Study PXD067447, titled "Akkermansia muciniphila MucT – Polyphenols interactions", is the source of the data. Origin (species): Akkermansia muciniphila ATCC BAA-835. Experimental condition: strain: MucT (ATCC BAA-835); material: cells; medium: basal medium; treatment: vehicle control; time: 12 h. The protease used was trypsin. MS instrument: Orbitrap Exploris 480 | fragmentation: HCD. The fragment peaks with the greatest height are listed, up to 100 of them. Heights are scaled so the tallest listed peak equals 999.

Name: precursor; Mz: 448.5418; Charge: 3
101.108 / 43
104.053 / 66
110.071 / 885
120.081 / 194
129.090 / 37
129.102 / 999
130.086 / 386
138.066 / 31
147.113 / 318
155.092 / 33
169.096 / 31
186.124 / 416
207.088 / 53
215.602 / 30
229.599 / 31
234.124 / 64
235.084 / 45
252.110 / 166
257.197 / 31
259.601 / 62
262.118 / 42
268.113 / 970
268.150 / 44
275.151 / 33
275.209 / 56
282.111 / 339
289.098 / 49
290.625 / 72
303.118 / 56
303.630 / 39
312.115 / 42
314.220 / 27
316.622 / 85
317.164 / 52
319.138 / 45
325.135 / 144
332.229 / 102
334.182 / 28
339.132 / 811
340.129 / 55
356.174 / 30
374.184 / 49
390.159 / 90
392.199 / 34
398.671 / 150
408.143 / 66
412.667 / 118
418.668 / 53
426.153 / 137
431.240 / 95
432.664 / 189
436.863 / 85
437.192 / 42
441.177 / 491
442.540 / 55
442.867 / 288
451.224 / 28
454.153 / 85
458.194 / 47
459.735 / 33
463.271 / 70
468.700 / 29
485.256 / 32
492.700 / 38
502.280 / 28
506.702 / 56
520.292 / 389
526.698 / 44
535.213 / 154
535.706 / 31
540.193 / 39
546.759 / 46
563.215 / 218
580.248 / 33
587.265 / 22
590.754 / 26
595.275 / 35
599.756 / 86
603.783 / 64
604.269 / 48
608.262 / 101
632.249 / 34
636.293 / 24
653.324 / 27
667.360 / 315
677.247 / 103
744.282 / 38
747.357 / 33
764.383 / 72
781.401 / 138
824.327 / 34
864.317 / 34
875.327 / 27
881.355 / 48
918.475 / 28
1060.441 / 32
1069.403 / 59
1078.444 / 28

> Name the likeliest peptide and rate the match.
HNC(+71.04)HNFGMGKK, strong

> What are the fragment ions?
* 147.113 = y1
* 275.209 = y2
* 332.229 = y3
* 463.271 = y4
* 520.292 = y5
* 667.360 = y6
* 334.182 = y6++
* 781.401 = y7
* 459.735 = y8++
* 546.759 = y9++
* 603.783 = y10++
* 252.110 = b2
* 426.153 = b3
* 563.215 = b4
* 282.111 = b4++
* 339.132 = b5++
* 824.327 = b6
* 412.667 = b6++
* 881.355 = b7
* 441.177 = b7++
* 506.702 = b8++
* 1069.403 = b9
* 535.213 = b9++
* 129.102 = y1-H2O
* 130.086 = y1-NH3
* 257.197 = y2-H2O
* 314.220 = y3-H2O
* 764.383 = y7-NH3
* 451.224 = y8-NH3++
* 235.084 = b2-NH3
* 408.143 = b3-H2O
* 864.317 = b7-NH3
* 432.664 = b7-NH3++
* 526.698 = b9-NH3++
* 442.540 = p-H2O+++
* 442.867 = p-NH3+++
* 186.124 = int. GK
* 234.124 = int. NF-CO
* 262.118 = int. NF
* 289.098 = int. NC(+71.04)
* 312.115 = int. C(+71.04)H
* 317.164 = int. MGK
* 319.138 = int. NFG
* 374.184 = int. GMGK
* 101.108 = immonium K
* 104.053 = immonium M
* 110.071 = immonium H
* 120.081 = immonium F

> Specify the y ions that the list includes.
y1, y2, y3, y4, y5, y6, y7, y8, y9 and y10.

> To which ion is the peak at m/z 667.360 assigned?
Assignment for m/z 667.360: y6, i.e. the last 6 residues (FGMGKK), charge 1+.